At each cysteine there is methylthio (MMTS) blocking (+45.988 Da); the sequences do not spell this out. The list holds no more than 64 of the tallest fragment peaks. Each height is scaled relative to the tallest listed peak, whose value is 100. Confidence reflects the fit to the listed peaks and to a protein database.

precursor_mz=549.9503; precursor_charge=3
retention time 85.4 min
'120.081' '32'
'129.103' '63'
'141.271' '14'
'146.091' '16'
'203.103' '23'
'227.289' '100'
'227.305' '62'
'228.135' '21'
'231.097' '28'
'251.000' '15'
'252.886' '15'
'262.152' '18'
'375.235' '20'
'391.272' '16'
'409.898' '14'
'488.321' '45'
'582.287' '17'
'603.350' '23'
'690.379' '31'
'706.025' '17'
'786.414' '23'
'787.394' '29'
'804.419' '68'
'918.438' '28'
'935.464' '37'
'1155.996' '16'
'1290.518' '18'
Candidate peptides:
* TEVQAALMNSDLLSR: very strong, 99%
Monoisotopic mass: 1646.8298 Da | Matched intensity: 51% | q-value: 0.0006 | Residues the ladder does not order: T1-E2, V3-L7, S14-R15
Explained peaks:
y7+	804.419
y4+	488.321
y8+	935.464
y6+	690.379
y7-NH3+	787.394
y8-NH3+	918.438
b2+	231.097
y7-H2O+	786.414
a2+	203.103
y5+	603.350
internal VQ	228.135
y3+	375.235
y2+	262.152
b6-H2O+	582.287

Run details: The sample comes from Arabidopsis thaliana. Sample conditions: strain: Col-0; material: seedlings, 7-day-old; extract: streptavidin pull-down of biotinylated proteins, on-bead trypsin digest. Protease used: trypsin. Instrument: Orbitrap Exploris 480 (fragmentation by HCD).